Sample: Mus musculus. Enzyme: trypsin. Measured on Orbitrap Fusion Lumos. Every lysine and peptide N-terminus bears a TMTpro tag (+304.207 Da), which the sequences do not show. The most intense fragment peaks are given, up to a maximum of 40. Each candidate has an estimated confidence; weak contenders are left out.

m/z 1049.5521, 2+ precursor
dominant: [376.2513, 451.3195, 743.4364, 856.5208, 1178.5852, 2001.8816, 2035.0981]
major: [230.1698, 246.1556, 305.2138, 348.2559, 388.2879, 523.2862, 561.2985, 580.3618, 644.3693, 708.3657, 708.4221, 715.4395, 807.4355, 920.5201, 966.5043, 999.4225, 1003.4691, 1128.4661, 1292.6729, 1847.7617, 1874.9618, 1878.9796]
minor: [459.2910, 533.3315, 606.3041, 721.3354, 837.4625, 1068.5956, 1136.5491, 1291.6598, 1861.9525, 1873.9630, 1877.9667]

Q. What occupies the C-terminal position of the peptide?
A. K = lysine.

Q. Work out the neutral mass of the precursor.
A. The value is 2097.090 Da, the product of (m/z − 1.00728) and 2.

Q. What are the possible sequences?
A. AM[Oxidation]GQVLPDEEQEK [0.99]

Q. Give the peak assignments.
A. 451.3195 [y1] | 580.3618 [y2] | 708.4221 [y3] | 837.4625 [y4] | 966.5043 [y5] | 1178.5852 [y7] | 1291.6598 [y8] | 376.2513 [b1] | 523.2862 [b2] | 708.3657 [b4] | 807.4355 [b5] | 920.5201 [b6] | 459.2910 [b2-CH4SO] | 644.3693 [b4-CH4SO] | 743.4364 [b5-CH4SO] | 856.5208 [b6-CH4SO] | 1068.5956 [b8-CH4SO] | 348.2559 [a1] | 305.2138 [intact tag]

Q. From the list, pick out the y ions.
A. y1, y2, y3, y4, y5, y7 and y8.

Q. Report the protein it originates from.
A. Ribosomal biogenesis protein LAS1L (Las1l, A2BE28), residues 471 to 483.